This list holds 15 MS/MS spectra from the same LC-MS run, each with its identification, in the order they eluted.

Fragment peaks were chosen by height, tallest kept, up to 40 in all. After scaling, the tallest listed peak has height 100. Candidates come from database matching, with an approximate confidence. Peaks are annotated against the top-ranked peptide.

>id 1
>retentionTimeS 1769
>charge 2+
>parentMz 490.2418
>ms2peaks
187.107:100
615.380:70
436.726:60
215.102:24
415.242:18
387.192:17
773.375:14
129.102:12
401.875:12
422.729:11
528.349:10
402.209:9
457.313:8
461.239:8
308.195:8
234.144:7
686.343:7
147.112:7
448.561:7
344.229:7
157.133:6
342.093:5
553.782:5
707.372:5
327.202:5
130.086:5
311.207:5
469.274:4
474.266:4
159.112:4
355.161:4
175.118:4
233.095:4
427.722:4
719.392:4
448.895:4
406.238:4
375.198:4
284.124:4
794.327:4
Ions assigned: 147.112 = y1 | 234.144 = y2 | 719.392 = y6 | 129.102 = y1-H2O | 130.086 = y1-NH3 | 233.095 = a2
Matches:
#1 VC[+58.0055]KELDSK (prob. 90%)

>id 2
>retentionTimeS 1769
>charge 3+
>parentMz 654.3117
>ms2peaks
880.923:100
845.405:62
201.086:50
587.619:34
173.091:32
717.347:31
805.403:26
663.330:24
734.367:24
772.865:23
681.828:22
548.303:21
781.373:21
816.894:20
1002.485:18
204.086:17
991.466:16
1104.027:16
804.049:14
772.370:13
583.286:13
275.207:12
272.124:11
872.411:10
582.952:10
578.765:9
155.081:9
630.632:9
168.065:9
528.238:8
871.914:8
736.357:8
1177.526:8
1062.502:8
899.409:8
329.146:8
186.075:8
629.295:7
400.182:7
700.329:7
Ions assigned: 275.207 = y2 | 548.303 = y5 | 663.330 = y6 | 734.367 = y7 | 805.403 = y8 | 991.466 = y10 | 1062.502 = y11 | 1177.526 = y12 | 681.828 = y14^2 | 717.347 = y15^2 | 781.373 = y16^2 | 816.894 = y17^2 | 845.405 = y18^2 | 880.923 = y19^2 | 587.619 = y19^3 | 630.632 = y20^3 | 201.086 = b2 | 272.124 = b3 | 329.146 = b4 | 400.182 = b5 | 528.238 = b6 | 578.765 = b13^2 | 772.370 = y16-H2O^2 | 772.865 = y16-NH3^2 | 871.914 = y19-H2O^2 | 872.411 = y19-NH3^2 | 173.091 = a2
Matches:
#1 AEAGAQAGKDAGEAADSGEKK (prob. 99%)
Backbone bonds with an ion: 15 of 20

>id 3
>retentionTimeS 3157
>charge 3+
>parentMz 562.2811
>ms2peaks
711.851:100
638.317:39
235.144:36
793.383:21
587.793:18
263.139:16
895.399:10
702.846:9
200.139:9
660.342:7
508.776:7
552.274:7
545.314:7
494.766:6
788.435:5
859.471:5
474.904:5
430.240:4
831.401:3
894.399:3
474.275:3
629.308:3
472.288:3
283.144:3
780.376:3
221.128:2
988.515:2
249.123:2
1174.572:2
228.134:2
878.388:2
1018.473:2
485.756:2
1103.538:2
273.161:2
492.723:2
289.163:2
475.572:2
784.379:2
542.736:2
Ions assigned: 289.163 = y3 | 474.275 = y5 | 545.314 = y6 | 273.161 = y6^2 | 660.342 = y7 | 788.435 = y8 | 859.471 = y9 | 430.240 = y9^2 | 988.515 = y10 | 494.766 = y10^2 | 1103.538 = y11 | 552.274 = y11^2 | 1174.572 = y12 | 587.793 = y12^2 | 638.317 = y13^2 | 711.851 = y14^2 | 474.904 = y14^3 | 793.383 = y15^2 | 263.139 = b2 | 485.756 = y10-H2O^2 | 629.308 = y13-H2O^2 | 702.846 = y14-H2O^2 | 784.379 = y15-H2O^2 | 235.144 = a2 | 200.139 = internal AK | 221.128 = internal FT-CO | 249.123 = internal FT
Matches:
#1 VYFTADEAKDAGKGGR (prob. 99%)
Backbone bonds with an ion: 12 of 15

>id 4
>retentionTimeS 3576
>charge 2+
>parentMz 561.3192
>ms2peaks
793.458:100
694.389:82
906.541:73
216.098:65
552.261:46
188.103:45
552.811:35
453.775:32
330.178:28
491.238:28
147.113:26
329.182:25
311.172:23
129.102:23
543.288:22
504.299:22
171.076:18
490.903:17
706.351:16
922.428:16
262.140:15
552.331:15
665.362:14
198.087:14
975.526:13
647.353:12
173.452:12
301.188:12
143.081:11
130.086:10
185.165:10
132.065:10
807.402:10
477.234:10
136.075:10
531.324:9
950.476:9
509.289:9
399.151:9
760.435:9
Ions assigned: 147.113 = y1 | 262.140 = y2 | 531.324 = y4 | 694.389 = y5 | 793.458 = y6 | 906.541 = y7 | 453.775 = y7^2 | 504.299 = y8^2 | 216.098 = b2 | 329.182 = b3 | 975.526 = b8 | 129.102 = y1-H2O | 130.086 = y1-NH3 | 198.087 = b2-H2O | 311.172 = b3-H2O | 188.103 = a2 | 301.188 = a3 | 552.811 = prec-NH3^2 | 136.075 = immonium Y
Matches:
#1 NTLVYRLDK (prob. 99%)
Backbone bonds with an ion: 7 of 8

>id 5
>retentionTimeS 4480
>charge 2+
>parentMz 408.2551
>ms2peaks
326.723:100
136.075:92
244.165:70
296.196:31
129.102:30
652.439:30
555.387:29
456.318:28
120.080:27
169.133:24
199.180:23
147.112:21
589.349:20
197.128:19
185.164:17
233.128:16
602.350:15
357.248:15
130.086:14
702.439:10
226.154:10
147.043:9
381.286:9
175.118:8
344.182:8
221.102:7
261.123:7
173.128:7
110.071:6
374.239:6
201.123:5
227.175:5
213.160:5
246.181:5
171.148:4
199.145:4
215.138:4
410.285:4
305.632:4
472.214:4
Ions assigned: 147.112 = y1 | 244.165 = y2 | 357.248 = y3 | 456.318 = y4 | 555.387 = y5 | 652.439 = y6 | 326.723 = y6^2 | 261.123 = b2 | 129.102 = y1-H2O | 130.086 = y1-NH3 | 226.154 = y2-H2O | 233.128 = a2 | 169.133 = internal PV-CO | 171.148 = internal VV-CO | 185.164 = internal VL-CO | 197.128 = internal PV | 199.145 = internal VV | 213.160 = internal VL | 296.196 = internal PVV | 136.075 = immonium Y
Matches:
#1 YPVVLPK (prob. 99%)
Backbone bonds with an ion: 6 of 6

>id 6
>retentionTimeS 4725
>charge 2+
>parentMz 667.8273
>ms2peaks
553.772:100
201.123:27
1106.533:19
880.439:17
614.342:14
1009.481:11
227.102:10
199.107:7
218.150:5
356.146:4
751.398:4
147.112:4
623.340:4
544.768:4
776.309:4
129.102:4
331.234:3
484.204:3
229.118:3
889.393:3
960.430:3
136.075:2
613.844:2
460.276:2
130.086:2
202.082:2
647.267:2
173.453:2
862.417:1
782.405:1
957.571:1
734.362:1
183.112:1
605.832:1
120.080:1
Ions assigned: 147.112 = y1 | 218.150 = y2 | 331.234 = y3 | 460.276 = y4 | 623.340 = y5 | 751.398 = y6 | 880.439 = y7 | 1009.481 = y8 | 1106.533 = y9 | 553.772 = y9^2 | 229.118 = b2 | 129.102 = y1-H2O | 130.086 = y1-NH3 | 544.768 = y9-H2O^2 | 201.123 = a2 | 199.107 = internal PE-CO | 227.102 = internal PE | 356.146 = internal PEE | 484.204 = internal PEEQ | 647.267 = internal PEEQY | 776.309 = internal PEEQYE | 136.075 = immonium Y
Matches:
#1 DIPEEQYEIAK (prob. 99%)
Backbone bonds with an ion: 9 of 10

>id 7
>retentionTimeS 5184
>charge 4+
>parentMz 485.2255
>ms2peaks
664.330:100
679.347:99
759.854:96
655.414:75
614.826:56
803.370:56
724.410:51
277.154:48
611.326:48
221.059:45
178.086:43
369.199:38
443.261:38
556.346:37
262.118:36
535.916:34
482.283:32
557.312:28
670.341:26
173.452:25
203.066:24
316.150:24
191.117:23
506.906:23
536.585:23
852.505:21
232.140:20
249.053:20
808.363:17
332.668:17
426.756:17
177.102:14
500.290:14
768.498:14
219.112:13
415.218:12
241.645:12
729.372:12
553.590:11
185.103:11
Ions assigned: 232.140 = y2 | 369.199 = y3 | 185.103 = y3^2 | 482.283 = y4 | 241.645 = y4^2 | 611.326 = y5 | 724.410 = y6 | 852.505 = y7 | 426.756 = y7^2 | 500.290 = y8^2 | 557.312 = y9^2 | 614.826 = y10^2 | 679.347 = y11^2 | 759.854 = y12^2 | 506.906 = y12^3 | 803.370 = y13^2 | 535.916 = y13^3 | 262.118 = b3 | 670.341 = y11-H2O^2 | 191.117 = internal FA-CO | 219.112 = internal FA | 221.059 = internal SC[+58.0055]-CO | 249.053 = internal SC[+58.0055]
Matches:
#1 GGFASC[+58.0055]EDNFKIEIHGR (prob. 90%)

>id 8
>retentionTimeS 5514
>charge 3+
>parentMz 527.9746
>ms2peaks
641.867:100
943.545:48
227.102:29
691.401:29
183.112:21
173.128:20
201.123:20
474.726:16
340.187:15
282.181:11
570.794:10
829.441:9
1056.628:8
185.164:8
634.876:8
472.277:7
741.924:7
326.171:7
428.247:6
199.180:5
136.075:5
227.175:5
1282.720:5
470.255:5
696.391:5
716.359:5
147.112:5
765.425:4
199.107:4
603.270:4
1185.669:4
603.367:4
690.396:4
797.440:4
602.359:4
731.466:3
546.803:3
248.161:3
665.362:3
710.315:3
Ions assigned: 147.112 = y1 | 248.161 = y2 | 603.367 = y5 | 731.466 = y6 | 943.545 = y8 | 472.277 = y8^2 | 1056.628 = y9 | 1185.669 = y10 | 1282.720 = y11 | 641.867 = y11^2 | 428.247 = y11^3 | 691.401 = y12^2 | 741.924 = y13^2 | 201.123 = b2 | 183.112 = b2-H2O | 282.181 = b3-H2O | 173.128 = a2 | 199.107 = internal PE-CO | 199.180 = internal IL-CO | 227.102 = internal PE | 227.175 = internal IL | 326.171 = internal VPE | 340.187 = internal PEI | 696.391 = internal PDKEIL
Matches:
#1 VTVPEIPDKEILTK (prob. 99%)
Backbone bonds with an ion: 10 of 13

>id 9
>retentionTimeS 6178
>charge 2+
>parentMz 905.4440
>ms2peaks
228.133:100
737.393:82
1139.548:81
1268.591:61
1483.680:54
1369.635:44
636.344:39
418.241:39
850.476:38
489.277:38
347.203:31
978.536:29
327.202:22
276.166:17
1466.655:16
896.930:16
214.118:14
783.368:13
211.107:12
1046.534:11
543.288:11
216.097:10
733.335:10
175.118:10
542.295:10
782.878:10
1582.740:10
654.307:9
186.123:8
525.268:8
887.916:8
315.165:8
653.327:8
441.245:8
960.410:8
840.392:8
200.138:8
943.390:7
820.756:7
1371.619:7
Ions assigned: 175.118 = y1 | 276.166 = y2 | 347.203 = y3 | 418.241 = y4 | 489.277 = y5 | 636.344 = y6 | 737.393 = y7 | 850.476 = y8 | 978.536 = y9 | 1139.548 = y10 | 1268.591 = y11 | 1369.635 = y12 | 1483.680 = y13 | 1582.740 = y14 | 228.133 = b2 | 327.202 = b3 | 441.245 = b4 | 542.295 = b5 | 960.410 = b8 | 1466.655 = y13-NH3 | 733.335 = y13-H2O^2 | 782.878 = y14-H2O^2 | 783.368 = y14-NH3^2 | 840.392 = y15-NH3^2 | 211.107 = b2-NH3 | 525.268 = b5-NH3 | 653.327 = b6-H2O | 654.307 = b6-NH3 | 200.138 = a2 | 896.930 = prec-NH3^2 | 186.123 = internal NV-CO | 214.118 = internal NV | 216.097 = internal NT | 315.165 = internal VNT
Matches:
#1 INVNTEC[+58.0055]QLTFAAATR (prob. 90%)

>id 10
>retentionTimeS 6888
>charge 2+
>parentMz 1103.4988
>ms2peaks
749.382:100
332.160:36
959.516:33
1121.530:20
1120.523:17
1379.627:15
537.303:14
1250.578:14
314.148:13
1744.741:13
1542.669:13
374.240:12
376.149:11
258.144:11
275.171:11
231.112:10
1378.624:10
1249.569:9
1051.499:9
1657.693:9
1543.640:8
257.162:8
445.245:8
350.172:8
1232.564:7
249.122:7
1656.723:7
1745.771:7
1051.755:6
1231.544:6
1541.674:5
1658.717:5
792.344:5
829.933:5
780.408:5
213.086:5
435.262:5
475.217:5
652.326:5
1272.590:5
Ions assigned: 275.171 = y2 | 374.240 = y3 | 537.303 = y4 | 652.326 = y5 | 749.382 = y6 | 959.516 = y8 | 1120.523 = y9 | 1249.569 = y10 | 1378.624 = y11 | 1541.674 = y12 | 1656.723 = y13 | 249.122 = b2 | 350.172 = b3 | 257.162 = y2-H2O | 258.144 = y2-NH3 | 1231.544 = y10-H2O | 1232.564 = y10-NH3 | 231.112 = b2-H2O | 332.160 = b3-H2O | 445.245 = b4-H2O | 213.086 = internal PD | 376.149 = internal PDY | 475.217 = internal PDYV | 1121.530 = y9 13C | 1250.578 = y10 13C | 1379.627 = y11 13C
Matches:
#1 FTTLSDYEEC[+58.0055]PIPDYVQK (prob. 90%)

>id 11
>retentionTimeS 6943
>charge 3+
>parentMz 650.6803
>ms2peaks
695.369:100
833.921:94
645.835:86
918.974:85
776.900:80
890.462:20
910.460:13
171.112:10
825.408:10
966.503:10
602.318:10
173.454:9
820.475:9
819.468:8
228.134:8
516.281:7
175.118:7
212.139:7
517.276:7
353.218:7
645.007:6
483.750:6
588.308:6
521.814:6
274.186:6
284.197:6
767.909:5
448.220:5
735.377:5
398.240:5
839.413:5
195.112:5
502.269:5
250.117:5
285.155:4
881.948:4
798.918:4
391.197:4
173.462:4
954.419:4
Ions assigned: 175.118 = y1 | 521.814 = y9^2 | 602.318 = y10^2 | 645.835 = y11^2 | 695.369 = y12^2 | 776.900 = y13^2 | 833.921 = y14^2 | 890.462 = y15^2 | 918.974 = y16^2 | 171.112 = b2 | 284.197 = b3 | 398.240 = b4 | 825.408 = y14-NH3^2 | 881.948 = y15-NH3^2 | 910.460 = y16-NH3^2 | 645.007 = prec-NH3^3 | 228.134 = internal LN | 285.155 = internal GLN | 391.197 = internal LNY | 448.220 = internal GLNY
Matches:
#1 IGLNYVSC[+58.0055]SPFRVPIAR (prob. 90%)

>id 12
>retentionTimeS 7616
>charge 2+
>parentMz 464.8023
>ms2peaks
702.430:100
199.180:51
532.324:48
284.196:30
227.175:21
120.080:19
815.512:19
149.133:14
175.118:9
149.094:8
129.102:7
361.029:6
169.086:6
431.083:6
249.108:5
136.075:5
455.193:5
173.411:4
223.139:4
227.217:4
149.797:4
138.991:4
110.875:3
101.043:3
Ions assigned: 175.118 = y1 | 532.324 = y4 | 702.430 = y6 | 815.512 = y7 | 227.175 = b2 | 284.196 = b3 | 199.180 = a2 | 120.080 = immonium F
Matches:
#1 ILGLPFIR (prob. 99%)
Backbone bonds with an ion: 5 of 7

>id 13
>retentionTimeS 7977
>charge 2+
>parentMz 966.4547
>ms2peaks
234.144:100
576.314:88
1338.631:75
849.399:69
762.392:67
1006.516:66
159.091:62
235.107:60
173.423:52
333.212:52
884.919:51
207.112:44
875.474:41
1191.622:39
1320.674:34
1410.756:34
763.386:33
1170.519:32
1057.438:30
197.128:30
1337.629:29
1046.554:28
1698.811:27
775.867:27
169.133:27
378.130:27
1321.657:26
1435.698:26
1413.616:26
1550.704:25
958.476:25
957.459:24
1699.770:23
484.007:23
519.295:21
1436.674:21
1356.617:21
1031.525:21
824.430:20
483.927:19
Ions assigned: 234.144 = y2 | 333.212 = y3 | 519.295 = y4 | 576.314 = y5 | 762.392 = y6 | 875.474 = y7 | 1006.516 = y8 | 1191.622 = y10 | 1320.674 = y11 | 1435.698 = y12 | 775.867 = y13^2 | 849.399 = y14^2 | 884.919 = y15^2 | 235.107 = b2 | 1057.438 = b9 | 1170.519 = b10 | 1413.616 = b12 | 207.112 = a2 | 378.130 = internal FDD | 159.091 = immonium W
Matches:
#1 YAFDDEGKMLWGWVSK (prob. 99%)
Backbone bonds with an ion: 13 of 15

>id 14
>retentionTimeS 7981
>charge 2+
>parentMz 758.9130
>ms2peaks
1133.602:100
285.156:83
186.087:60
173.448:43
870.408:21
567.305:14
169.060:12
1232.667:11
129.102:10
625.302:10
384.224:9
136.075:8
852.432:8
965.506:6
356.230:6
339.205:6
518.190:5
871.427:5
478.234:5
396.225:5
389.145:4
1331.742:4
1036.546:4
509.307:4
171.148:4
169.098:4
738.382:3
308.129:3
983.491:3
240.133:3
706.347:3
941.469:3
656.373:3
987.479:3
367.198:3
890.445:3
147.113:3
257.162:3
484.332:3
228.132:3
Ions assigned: 147.113 = y1 | 308.129 = y2 | 478.234 = y4 | 625.302 = y5 | 738.382 = y6 | 852.432 = y7 | 965.506 = y8 | 1036.546 = y9 | 1133.602 = y10 | 567.305 = y10^2 | 1232.667 = y11 | 1331.742 = y12 | 186.087 = b2 | 285.156 = b3 | 384.224 = b4 | 129.102 = y1-H2O | 169.060 = b2-NH3 | 367.198 = b4-NH3 | 257.162 = a3 | 356.230 = a4 | 169.098 = internal PA | 228.132 = internal QV | 396.225 = internal PAIN | 509.307 = internal PAINI | 656.373 = internal PAINIF
Matches:
#1 GQVVPAINIFGLC[+58.0055]K (prob. 90%)

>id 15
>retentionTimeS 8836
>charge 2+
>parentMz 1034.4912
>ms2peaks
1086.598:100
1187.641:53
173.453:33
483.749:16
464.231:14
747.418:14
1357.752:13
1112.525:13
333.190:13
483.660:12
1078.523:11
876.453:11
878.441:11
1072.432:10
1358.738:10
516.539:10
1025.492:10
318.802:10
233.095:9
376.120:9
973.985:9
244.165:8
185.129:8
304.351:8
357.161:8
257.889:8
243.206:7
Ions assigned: 333.190 = y3 | 464.231 = y4 | 747.418 = y7 | 876.453 = y8 | 1086.598 = y10 | 1187.641 = y11 | 1357.752 = y13 | 376.120 = b3 | 233.095 = a2 | 1025.492 = prec-H2O^2
Matches:
#1 C[+58.0055]VDTSM[+15.9949]GLTPLEGLIMGTR (prob. 90%)

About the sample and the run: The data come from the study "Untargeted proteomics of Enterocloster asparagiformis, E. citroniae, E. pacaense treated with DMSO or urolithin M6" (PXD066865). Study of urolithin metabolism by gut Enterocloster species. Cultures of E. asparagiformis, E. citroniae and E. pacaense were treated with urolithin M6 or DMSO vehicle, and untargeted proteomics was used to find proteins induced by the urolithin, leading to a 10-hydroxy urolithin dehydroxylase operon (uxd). Anaerobic cultures treated 4 h with 50 µM urolithin M6 or DMSO; cells pelleted, PBS-washed, sonicated in Tris/NaCl lysis buffer with protease inhibitors; soluble proteins analysed by untargeted LC-MS/MS on an Orbitrap Fusion. Experimental condition: material: cell lysate; treatment: vehicle (DMSO); time: 4 h. The sample was digested using trypsin. Acquisition was done on Orbitrap Fusion.